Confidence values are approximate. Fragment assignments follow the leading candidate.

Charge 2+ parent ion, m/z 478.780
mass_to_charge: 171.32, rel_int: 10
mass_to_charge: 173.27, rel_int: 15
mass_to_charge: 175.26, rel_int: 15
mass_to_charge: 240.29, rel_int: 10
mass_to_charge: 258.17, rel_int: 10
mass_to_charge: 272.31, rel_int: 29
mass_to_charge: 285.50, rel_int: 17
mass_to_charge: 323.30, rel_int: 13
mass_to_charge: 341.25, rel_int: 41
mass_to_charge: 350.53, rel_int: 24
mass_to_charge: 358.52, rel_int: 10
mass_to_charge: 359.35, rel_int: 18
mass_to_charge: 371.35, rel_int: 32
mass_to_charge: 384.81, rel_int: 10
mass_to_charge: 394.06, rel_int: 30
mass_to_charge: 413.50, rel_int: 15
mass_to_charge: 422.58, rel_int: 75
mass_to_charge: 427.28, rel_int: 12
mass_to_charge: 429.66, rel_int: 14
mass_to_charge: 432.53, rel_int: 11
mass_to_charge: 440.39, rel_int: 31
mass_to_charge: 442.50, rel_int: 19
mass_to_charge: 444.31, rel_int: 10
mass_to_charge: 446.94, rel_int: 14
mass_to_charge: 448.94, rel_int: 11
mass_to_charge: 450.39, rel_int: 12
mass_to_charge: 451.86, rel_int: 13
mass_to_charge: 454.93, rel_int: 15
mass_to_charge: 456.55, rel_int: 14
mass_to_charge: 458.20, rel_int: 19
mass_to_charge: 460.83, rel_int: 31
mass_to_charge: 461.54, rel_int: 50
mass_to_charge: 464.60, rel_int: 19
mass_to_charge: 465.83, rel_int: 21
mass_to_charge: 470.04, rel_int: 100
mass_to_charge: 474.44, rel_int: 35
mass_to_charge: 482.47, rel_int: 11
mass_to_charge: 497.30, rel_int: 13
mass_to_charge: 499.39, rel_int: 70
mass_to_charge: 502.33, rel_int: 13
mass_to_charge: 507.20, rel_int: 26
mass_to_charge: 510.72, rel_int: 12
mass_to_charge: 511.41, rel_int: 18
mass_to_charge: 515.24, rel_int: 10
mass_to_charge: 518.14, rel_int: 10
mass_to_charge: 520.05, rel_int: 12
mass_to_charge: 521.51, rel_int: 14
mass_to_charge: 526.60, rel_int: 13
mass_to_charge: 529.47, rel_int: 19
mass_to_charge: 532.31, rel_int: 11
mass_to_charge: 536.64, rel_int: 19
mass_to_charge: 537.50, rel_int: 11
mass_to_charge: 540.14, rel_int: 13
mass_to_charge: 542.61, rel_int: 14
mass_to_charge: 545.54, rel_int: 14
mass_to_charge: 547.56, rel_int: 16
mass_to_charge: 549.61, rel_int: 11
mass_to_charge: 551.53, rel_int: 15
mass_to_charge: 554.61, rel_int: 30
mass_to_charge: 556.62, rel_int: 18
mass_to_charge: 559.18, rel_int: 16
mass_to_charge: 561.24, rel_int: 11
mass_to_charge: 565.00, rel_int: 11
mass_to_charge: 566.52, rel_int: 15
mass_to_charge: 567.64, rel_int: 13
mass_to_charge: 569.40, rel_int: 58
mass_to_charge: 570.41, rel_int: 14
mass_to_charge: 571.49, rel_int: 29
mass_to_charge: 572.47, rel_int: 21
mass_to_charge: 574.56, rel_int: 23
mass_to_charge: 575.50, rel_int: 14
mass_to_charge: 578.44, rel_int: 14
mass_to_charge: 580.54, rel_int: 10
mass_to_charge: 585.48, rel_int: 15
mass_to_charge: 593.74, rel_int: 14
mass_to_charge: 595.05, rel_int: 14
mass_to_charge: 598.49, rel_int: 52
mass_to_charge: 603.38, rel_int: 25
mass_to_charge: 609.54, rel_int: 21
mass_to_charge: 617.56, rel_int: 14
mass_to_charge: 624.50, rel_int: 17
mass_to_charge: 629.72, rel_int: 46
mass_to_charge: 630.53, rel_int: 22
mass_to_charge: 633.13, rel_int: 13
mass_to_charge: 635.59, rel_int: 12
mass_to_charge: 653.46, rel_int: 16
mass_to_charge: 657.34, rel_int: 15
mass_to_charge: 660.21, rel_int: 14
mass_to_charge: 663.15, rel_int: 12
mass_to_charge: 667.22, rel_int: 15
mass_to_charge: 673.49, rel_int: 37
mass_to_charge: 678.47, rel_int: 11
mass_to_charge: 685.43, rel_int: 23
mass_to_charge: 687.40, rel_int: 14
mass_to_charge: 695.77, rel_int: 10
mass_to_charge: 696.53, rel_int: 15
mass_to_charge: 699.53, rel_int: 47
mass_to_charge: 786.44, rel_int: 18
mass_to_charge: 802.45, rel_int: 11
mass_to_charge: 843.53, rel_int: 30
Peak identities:
175.26 y1
272.31 y2
371.35 y3
499.39 y4
598.49 y5
699.53 y6
394.06 y7++
843.53 y8
422.58 y8++
258.17 b3
458.20 b5
685.43 b7
569.40 b6-NH3
470.04 prec-H2O++
570.41 b6-NH3 isotope
Candidate sequences:
  [+42.0106]-AGSTVKVPR | 0.99
Molecular formula: C41H73N13O13
Monoisotopic mass: 955.5451 Da
Matched intensity: 30%
Bonds covered: 8 of 8
Protein match: Ubiquitin-conjugating enzyme E2 variant 2 isoform X1 (UBE2V2, A0A6J0THV6)
Position in protein: 2-10

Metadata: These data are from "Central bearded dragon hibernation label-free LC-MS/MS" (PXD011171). Organism of origin: Pogona vitticeps. The protein sample was treated with trypsin for digestion. MS used: Orbitrap Fusion Lumos. Fragment m/z values are accurate only to about 0.5.